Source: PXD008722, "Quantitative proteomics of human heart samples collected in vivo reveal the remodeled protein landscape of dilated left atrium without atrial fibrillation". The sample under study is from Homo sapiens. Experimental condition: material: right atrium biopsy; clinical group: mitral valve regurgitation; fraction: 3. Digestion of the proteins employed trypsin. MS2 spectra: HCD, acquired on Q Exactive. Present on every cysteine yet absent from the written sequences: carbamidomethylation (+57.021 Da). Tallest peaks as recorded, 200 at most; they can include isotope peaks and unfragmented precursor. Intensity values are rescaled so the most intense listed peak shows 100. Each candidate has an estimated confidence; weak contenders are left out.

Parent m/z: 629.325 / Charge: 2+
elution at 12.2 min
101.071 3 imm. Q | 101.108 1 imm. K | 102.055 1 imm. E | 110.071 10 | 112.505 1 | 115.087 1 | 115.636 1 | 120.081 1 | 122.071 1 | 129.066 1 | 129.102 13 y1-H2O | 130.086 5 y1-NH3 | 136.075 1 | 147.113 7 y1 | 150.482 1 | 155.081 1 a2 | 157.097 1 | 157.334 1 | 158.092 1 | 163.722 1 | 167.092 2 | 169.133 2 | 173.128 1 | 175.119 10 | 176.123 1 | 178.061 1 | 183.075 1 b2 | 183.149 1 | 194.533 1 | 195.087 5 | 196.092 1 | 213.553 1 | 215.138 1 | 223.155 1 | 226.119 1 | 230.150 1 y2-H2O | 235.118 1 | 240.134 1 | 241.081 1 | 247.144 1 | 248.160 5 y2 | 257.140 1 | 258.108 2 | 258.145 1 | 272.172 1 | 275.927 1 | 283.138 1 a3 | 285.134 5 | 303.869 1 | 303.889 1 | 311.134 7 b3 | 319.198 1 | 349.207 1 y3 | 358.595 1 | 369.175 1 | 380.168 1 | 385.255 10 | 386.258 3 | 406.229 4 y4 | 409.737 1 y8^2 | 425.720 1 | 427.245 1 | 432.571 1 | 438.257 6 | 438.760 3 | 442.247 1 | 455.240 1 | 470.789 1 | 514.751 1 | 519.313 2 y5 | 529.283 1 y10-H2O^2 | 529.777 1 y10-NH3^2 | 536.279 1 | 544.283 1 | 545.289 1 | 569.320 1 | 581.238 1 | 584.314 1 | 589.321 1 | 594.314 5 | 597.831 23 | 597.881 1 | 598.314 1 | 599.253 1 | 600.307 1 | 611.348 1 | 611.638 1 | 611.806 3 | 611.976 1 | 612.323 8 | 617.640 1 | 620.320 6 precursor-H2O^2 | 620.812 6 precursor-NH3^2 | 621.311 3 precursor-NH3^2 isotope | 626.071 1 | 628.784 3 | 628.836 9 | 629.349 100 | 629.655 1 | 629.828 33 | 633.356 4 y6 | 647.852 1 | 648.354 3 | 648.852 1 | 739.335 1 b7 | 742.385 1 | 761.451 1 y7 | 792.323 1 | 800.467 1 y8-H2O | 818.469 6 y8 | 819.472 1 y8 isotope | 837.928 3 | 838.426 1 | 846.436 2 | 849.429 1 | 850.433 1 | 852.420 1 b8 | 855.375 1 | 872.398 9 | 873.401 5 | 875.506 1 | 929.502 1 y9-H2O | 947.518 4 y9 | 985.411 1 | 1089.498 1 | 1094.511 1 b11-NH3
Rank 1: (pyro)-QAQEGKNIGTTK
Est. probability: 99%
Mods: cyclisation to pyroglutamate on the N-terminus; Chemical formula: C52H88N16O20; Monoisotopic mass: 1256.6361 Da; Bonds covered: 10 of 11; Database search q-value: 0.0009; From protein: Adenylosuccinate synthetase isozyme 1 (ADSS1, Q8N142); Location: 153-164; Protein's organism: Homo sapiens; Stretches of unproven order: Q1-A2